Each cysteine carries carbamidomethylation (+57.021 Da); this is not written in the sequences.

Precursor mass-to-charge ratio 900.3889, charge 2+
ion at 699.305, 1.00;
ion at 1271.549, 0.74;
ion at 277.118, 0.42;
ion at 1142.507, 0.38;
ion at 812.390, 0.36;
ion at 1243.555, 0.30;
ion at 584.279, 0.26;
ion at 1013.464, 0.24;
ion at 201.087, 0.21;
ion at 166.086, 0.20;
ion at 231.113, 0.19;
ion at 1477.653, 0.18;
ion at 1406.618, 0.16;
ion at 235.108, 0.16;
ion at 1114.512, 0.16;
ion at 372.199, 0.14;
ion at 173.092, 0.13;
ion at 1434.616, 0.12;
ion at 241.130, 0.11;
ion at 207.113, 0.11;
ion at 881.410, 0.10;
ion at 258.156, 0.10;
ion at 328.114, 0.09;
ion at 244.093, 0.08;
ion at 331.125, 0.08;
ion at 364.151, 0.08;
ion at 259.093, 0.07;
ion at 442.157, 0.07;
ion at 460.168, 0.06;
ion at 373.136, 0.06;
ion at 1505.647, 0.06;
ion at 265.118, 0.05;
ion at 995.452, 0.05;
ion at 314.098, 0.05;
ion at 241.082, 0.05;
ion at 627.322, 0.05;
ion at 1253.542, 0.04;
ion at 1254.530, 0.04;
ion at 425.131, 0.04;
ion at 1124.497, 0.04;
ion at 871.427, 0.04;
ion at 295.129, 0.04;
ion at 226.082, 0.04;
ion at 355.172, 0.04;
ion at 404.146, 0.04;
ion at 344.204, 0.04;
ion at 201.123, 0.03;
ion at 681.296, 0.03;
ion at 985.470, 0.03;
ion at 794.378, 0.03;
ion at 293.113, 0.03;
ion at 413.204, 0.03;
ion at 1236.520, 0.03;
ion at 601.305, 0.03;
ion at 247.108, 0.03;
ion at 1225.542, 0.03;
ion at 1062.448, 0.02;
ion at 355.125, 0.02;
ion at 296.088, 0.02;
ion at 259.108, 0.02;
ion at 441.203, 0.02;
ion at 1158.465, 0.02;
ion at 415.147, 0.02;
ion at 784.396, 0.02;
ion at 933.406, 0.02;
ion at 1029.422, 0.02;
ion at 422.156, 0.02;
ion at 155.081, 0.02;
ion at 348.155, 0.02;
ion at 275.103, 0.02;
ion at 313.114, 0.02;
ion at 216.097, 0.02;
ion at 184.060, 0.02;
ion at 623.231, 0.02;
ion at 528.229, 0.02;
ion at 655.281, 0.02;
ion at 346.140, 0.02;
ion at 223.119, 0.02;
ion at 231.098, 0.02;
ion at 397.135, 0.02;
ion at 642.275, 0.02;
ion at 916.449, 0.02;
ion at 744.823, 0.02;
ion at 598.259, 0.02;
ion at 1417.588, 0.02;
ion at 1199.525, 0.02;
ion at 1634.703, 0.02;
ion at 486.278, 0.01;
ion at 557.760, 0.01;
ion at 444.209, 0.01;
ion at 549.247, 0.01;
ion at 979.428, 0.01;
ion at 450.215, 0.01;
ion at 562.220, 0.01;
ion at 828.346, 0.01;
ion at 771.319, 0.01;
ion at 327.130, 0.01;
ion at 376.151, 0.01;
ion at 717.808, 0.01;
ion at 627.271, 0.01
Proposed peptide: TRNPDDISNEEYAEF
Chance of being right: 99%
Next best: none close
PTMs: none
Elemental formula: C76H110N20O31
Matched intensity: 88%
Cleavages seen: 12 of 14
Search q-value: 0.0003
From protein: Heat shock protein 90 (hsp-90, Q18688)
Location: 269-283
Protein's organism: Caenorhabditis elegans
Residues the ladder does not order: T1-R2, P4-D5
Peaks accounted for: y1+ = 166.09 | y2+ = 295.13 | b2+ = 258.16 | b3+ = 372.20 | b5+ = 584.28 | b6+ = 699.31 | b7+ = 812.39 | b8++ = 450.22 | b9+ = 1013.46 | b10+ = 1142.51 | b11+ = 1271.55 | b12+ = 1434.62 | b12++ = 717.81 | b13+ = 1505.65 | b14+ = 1634.70 | y2-H2O+ = 277.12 | y3-H2O+ = 348.16 | b2-NH3+ = 241.13 | b3-NH3+ = 355.17 | b6-H2O+ = 681.30 | b7-H2O+ = 794.38 | b8-H2O+ = 881.41 | b9-H2O+ = 995.45 | b10-H2O+ = 1124.50 | b11-H2O+ = 1253.54 | b11-NH3+ = 1254.53 | b11-H2O++ = 627.27 | b12-NH3+ = 1417.59 | a3+ = 344.20 | a7+ = 784.40 | a9+ = 985.47 | a10+ = 1114.51 | a11+ = 1243.56 | a12+ = 1406.62 | a13+ = 1477.65 | int AE-CO = 173.09 | int AE = 201.09 | int IS = 201.12 | int YA-CO = 207.11 | int NE-CO = 216.10 | int NE-H2O = 226.08 | int EE-CO = 231.10 | int YA = 235.11 | int EE-H2O = 241.08 | int NE = 244.09 | int EE = 259.09 | int EY-CO = 265.12 | int EY-H2O = 275.10 | int EY = 293.11 | int SNE-H2O = 313.11 | int NPD = 327.13 | int PDD = 328.11 | int SNE = 331.13 | int EYA-H2O = 346.14 | int NEE-H2O = 355.13 | int EYA = 364.15 | int NEE = 373.14 | int EEY-H2O = 404.15 | int EEY = 422.16 | int NPDD = 442.16 | int ISNE = 444.21 | int SNEE = 460.17 | int PDDIS = 528.23 | int PDDISN = 642.28

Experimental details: The sample was sourced from Caenorhabditis elegans. Enzymatic digestion was performed using chymotrypsin.